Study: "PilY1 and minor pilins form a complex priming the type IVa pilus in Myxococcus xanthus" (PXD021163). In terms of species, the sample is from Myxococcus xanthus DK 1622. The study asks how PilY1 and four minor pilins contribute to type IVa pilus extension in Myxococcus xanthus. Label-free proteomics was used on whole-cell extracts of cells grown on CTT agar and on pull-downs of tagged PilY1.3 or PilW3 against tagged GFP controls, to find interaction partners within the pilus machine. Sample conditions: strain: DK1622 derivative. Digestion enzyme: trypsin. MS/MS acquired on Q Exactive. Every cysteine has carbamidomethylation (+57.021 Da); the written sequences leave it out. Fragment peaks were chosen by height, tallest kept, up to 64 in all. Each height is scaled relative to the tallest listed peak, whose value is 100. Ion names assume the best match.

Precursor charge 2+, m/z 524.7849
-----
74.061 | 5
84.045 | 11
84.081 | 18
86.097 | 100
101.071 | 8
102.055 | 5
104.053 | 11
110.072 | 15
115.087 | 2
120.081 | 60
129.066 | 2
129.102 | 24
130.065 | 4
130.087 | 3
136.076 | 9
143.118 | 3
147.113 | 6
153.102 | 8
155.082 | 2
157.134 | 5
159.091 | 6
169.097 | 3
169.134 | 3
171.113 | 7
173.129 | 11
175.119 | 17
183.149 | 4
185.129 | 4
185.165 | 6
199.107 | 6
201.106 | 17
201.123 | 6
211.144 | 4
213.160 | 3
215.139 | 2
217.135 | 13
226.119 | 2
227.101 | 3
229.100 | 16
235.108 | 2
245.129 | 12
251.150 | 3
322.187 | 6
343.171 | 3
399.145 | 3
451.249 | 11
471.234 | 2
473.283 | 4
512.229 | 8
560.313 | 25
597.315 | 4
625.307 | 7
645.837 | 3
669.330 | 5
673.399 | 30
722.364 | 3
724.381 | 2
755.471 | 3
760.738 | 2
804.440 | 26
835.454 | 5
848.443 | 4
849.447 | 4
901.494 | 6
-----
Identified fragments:
175.119: y1
473.283: y4
560.313: y5
673.399: y6
804.440: y7
901.494: y8
451.249: y8^2
245.129: b2
217.135: a2
173.129: internal-LS-CO
201.106: internal-PM-CO
201.123: internal-LS
229.100: internal-PM
86.097: imm L/I
104.053: imm M
120.081: imm F
Putative peptide: FPMLSANLR
Probability: 99%
Mods: none | Monoisotopic mass: 1047.5535 Da | Precursor mass error: +1.6 ppm | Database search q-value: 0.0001 | Organism: Myxococcus xanthus